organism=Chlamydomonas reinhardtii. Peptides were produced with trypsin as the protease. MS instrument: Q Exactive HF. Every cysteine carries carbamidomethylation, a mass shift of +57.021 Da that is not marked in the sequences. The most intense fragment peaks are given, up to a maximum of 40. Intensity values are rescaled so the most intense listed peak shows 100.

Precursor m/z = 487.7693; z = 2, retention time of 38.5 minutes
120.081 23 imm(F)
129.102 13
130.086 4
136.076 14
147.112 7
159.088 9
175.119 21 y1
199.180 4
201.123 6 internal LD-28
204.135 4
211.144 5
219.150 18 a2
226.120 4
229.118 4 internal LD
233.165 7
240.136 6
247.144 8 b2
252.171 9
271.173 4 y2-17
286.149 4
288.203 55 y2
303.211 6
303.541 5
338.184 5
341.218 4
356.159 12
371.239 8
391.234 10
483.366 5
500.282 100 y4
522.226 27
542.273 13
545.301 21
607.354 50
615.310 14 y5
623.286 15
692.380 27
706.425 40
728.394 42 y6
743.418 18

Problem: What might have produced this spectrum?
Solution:
1) VFLDPDLR [0.98]

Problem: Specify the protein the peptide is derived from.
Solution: Amine oxidase domain-containing protein (CHLRE_16g686400v5, A0A2K3CUP7), residues 187 to 194.

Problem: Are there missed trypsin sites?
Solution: Zero.

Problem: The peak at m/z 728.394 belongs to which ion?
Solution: m/z 728.394 is labelled y6, which refers to the last 6 residues (LDPDLR), charge 1+.